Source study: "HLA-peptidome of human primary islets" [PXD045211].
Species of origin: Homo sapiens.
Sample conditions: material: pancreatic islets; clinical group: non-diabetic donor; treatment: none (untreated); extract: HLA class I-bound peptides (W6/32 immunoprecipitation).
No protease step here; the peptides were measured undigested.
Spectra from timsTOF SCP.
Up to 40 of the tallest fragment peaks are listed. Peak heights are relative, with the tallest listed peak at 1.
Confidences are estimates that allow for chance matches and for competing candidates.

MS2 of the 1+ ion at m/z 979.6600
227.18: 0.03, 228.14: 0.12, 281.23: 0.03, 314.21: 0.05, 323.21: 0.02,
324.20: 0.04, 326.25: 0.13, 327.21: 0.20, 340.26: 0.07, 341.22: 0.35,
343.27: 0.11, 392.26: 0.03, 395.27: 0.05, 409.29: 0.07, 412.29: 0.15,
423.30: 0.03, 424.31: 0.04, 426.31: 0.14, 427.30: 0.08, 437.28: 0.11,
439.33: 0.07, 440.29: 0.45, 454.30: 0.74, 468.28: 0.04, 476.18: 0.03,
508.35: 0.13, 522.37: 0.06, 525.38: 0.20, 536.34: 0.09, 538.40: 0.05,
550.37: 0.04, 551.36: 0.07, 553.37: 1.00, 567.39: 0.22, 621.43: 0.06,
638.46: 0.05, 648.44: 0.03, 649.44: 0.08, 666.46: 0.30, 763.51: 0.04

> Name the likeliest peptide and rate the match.
ILVQVIPVV
Confidence: confident

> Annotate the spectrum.
b2 at 227.18 | int. VQ at 228.14 | y3 at 314.21 | b3 at 326.25 | int. VQV at 327.21 | int. LVQ at 341.22 | y4-H2O at 409.29 | a4 at 426.31 | y4 at 427.30 | b4-NH3 at 437.28 | int. LVQV at 440.29 | b4 at 454.30 | a5 at 525.38 | b5-NH3 at 536.34 | b5 at 553.37 | a6 at 638.46 | b6-H2O at 648.44 | b6-NH3 at 649.44 | b6 at 666.46 | b7 at 763.51

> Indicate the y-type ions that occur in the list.
y3 and y4.

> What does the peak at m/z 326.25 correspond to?
Assignment for m/z 326.25: b3, i.e. the first 3 residues (ILV), charge 1+.

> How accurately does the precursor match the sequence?
A theoretical m/z of 979.6550 puts the error at +5.1 ppm.

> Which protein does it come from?
Interferon regulatory factor 6 (IRF6, O14896), residues 390 to 398.